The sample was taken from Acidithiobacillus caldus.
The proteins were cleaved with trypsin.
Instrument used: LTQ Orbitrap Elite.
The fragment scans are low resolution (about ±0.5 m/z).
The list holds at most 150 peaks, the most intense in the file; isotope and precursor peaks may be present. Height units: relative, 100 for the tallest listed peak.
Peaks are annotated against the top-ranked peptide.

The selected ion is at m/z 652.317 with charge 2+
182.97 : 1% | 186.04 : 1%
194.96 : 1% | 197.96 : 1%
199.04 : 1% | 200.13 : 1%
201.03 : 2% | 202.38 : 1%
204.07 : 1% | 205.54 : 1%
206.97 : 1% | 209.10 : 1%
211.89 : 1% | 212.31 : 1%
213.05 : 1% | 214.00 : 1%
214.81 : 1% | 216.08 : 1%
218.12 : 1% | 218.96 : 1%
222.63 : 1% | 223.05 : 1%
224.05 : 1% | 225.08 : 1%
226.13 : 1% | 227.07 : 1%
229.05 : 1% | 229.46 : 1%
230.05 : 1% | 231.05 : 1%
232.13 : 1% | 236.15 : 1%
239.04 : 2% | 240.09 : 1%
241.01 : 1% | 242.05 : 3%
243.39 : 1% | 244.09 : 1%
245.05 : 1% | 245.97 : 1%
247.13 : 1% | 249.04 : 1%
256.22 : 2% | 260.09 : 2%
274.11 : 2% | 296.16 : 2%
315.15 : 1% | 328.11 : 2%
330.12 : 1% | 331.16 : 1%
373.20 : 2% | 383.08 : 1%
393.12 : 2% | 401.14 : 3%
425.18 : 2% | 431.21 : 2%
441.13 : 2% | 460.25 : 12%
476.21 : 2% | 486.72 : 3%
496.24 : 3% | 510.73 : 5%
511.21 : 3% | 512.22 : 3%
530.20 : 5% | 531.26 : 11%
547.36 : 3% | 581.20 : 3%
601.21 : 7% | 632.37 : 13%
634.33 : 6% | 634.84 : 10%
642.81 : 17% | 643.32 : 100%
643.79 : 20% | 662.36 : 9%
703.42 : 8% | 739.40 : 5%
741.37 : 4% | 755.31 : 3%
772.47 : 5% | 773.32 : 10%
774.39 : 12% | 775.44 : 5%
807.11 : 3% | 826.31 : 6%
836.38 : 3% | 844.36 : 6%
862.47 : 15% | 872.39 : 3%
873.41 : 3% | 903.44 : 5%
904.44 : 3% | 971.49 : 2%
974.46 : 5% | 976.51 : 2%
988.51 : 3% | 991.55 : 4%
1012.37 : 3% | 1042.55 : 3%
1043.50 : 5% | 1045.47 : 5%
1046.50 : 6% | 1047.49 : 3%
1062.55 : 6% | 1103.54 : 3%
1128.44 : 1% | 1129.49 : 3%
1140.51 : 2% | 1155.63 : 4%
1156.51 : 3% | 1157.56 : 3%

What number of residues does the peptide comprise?
12 residues long.

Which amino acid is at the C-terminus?
Arginine, written R.

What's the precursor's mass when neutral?
1302.619 Da [(m/z − 1.00728) × 2].

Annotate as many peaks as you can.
{"460.25": "y3", "531.26": "y4", "632.37": "y5", "703.42": "y6", "774.39": "y7", "903.44": "y8", "974.46": "y9", "1103.54": "y10", "401.14": "b4", "530.20": "b5", "601.21": "b6", "773.32": "b8", "844.36": "b9", "1129.49": "b11", "755.31": "b8-H2O", "826.31": "b9-H2O", "1012.37": "b10-H2O", "643.32": "precursor-H2O++", "775.44": "y7 isotope", "904.44": "y8 isotope"}

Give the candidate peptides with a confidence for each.
AEEAEAATAWVR
Conf.: confident, 99%

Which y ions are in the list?
y3, y4, y5, y6, y7, y8, y9 and y10.

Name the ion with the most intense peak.
m/z 643.32 is identified as precursor-H2O++, representing the whole peptide after loss of water.

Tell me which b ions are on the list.
b4, b5, b6, b8, b9 and b11.

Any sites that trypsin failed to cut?
None present.